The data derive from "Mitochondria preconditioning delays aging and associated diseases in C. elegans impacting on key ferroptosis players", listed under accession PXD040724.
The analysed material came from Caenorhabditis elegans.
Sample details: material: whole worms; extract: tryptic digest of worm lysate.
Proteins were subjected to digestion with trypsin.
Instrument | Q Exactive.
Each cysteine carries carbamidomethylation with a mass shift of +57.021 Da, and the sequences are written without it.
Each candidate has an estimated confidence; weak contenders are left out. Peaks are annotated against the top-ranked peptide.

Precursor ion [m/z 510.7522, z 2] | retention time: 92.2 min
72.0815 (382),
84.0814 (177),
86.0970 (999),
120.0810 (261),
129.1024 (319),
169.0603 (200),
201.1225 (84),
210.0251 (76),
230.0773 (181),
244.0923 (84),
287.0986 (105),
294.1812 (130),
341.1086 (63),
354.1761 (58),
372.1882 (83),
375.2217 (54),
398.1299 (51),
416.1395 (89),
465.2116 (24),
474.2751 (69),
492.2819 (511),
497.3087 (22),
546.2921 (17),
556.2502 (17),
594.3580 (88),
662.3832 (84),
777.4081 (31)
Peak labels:
y(2) +FK 294.1812
y(4) +PT 492.2819
y(6) +GI 662.3832
y(7) +D 777.4081
b(3) +(ac)-SGG 244.0923
b(5) +DG 416.1395
y(1)-H2O 129.1024
y(4)-H2O 474.2751
b(2)-H2O 169.0603
b(4)-H2O 341.1086
b(5)-H2O 398.1299
GGD internal 230.0773
GGDG internal 287.0986
immonium K-NH3 84.0814
immonium L/I 86.0970
immonium F 120.0810
Rank 1: (ac)-SGGDGIPTFK
Reliability: 0.99
Alternative assignments: none in contention
Modified residues: acetylation on the N-terminus | Theoretical neutral mass: 1019.4924 Da | Cleavages seen: 5 of 9 | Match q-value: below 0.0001 | Protein: GTP-binding nuclear protein ran-1 (ran-1, O17915) | Protein positions: 2-11 | Organism: Caenorhabditis elegans | Precursor neutral mass: 1019.490 Da